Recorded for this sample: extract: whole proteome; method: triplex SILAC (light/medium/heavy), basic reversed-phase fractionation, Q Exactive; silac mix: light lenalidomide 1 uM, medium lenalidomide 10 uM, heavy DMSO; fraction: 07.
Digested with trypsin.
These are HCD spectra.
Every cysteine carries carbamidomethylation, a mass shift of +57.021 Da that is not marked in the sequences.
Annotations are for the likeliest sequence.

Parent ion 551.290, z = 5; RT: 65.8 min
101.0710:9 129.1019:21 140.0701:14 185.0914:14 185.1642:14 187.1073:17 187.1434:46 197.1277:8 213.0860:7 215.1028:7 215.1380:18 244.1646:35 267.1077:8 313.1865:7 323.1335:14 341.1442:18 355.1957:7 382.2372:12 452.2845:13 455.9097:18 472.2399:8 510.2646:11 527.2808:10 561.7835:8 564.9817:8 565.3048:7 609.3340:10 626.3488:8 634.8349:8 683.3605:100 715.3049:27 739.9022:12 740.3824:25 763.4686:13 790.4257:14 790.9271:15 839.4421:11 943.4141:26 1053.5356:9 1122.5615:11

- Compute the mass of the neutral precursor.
  2751.414 Da = 5 × (m/z − 1.00728).

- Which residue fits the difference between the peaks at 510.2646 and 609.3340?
  The peaks are 99.0694 apart, matching valine (V) with residue mass 99.0684.

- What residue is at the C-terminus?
  The residue is lysine (K).

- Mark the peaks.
  y2 at 244.1646 | y3++ at 187.1073 | y4 at 510.2646 | y5 at 609.3340 | y7 at 839.4421 | y9 at 1053.5356 | y11++ at 634.8349 | y12++ at 683.3605 | y12+++ at 455.9097 | y13++ at 739.9022 | y14++ at 790.4257 | y15+++ at 564.9817 | y1-H2O at 129.1019 | y3-H2O at 355.1957 | b2-H2O at 213.0860 | b3-H2O at 341.1442 | b6-H2O at 715.3049 | b8-H2O at 943.4141 | internal PS at 185.0914 | internal IT-CO at 187.1434 | internal IT-H2O at 197.1277 | internal DV at 215.1028 | internal IT at 215.1380 | internal HE at 267.1077 | internal PSK at 313.1865 | internal KDLD at 472.2399 | internal PSKDV at 527.2808 | internal PSKDVV at 626.3488 | Q immonium at 101.0710 | y14++ iso1 at 790.9271

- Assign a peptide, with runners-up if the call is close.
  ETQMKDLDVITIPSKDVVMVHEPK, near certain

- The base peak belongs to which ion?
  m/z 683.3605 is y12++: the last 12 residues (PSKDVVMVHEPK), charge 2+.

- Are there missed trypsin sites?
  Cleavage was missed after K5 and K15, for a total of 2.

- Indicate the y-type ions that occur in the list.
  y2, y3, y4, y5, y7, y9, y11, y12, y13, y14 and y15.

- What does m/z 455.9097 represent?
  The peak at m/z 455.9097 is assigned to y12+++, which represents the last 12 residues (PSKDVVMVHEPK), charge 3+.